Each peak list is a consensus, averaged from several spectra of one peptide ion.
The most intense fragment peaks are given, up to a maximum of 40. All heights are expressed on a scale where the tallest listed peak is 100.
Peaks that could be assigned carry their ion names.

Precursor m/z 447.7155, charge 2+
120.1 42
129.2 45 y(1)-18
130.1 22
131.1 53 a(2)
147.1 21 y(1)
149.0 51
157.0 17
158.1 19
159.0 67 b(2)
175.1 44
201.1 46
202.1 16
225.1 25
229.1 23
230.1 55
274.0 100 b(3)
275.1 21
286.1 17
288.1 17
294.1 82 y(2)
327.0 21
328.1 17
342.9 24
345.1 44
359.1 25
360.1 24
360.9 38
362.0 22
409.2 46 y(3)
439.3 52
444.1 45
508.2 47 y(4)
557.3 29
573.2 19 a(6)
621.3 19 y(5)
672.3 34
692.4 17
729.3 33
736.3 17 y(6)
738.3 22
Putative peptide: TGDIVDM[Oxidation]K
Confidence: 99%
Other contenders: none
Mods: oxidation on M7
Formula: C36H63N9O15S
Monoisotopic mass: 893.4164 Da
Explained intensity: 38%
Bonds covered: 6 of 7
Order not shown by the fragments: T1-G2

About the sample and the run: Derived from Zea mays. Acquired with HCD fragmentation. MS2 resolution: low (0.5 m/z tolerance).